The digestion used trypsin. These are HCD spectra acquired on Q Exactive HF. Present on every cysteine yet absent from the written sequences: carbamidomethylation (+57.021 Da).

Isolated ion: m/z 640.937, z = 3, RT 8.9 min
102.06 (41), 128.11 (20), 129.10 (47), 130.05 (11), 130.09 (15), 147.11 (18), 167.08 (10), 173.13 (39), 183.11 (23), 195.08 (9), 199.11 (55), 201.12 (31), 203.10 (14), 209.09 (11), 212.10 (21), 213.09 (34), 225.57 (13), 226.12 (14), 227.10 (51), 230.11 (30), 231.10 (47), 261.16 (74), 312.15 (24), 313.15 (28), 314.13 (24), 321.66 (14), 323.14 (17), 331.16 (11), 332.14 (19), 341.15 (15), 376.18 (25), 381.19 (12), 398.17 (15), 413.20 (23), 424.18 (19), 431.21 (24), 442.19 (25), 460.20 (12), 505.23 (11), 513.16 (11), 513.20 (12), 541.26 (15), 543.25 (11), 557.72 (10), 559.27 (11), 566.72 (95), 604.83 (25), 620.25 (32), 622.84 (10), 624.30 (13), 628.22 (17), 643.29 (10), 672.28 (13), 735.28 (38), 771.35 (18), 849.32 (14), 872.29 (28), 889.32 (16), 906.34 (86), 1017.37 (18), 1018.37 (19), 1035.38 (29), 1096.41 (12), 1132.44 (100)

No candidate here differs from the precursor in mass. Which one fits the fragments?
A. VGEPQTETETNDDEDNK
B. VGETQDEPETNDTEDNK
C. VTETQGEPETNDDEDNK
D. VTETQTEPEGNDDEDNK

Candidate D. Matching b and y ions: 7 for A, 4 for B, 10 for C and 14 for D.

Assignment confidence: near certain, 99%
What each peak is:
* 102.06 = imm E
* 129.10 = y1-18
* 130.09 = y1-17
* 147.11 = y1
* 173.13 = a2
* 183.11 = b2-18
* 199.11 = int(EP-28)
* 201.12 = b2
* 203.10 = int(TE-28)
* 209.09 = int(EP-18)
* 212.10 = int(TQ-18)
* 213.09 = int(TE-18)
* 227.10 = int(EP)
* 230.11 = int(TQ)
* 231.10 = int(TE)
* 261.16 = y2
* 312.15 = b3-18
* 313.15 = int(TQT-18)
* 314.13 = int(TET-18)
* 331.16 = int(TQT)
* 332.14 = int(TET)
* 376.18 = y3
* 398.17 = int(PEGN)
* 413.20 = b4-18
* 431.21 = b4
* 460.20 = int(TETQ)
* 505.23 = y4
* 513.20 = int(PEGND)
* 541.26 = b5-18
* 557.72 = y10-18(2+)
* 559.27 = b5
* 566.72 = y10(2+)
* 620.25 = y5
* 628.22 = int(PEGNDD)
* 643.29 = b6-17
* 735.28 = y6
* 771.35 = b7-18
* 849.32 = y7
* 889.32 = y8-17
* 906.34 = y8
* 1017.37 = y9-18
* 1018.37 = y9-17
* 1035.38 = y9
* 1132.44 = y10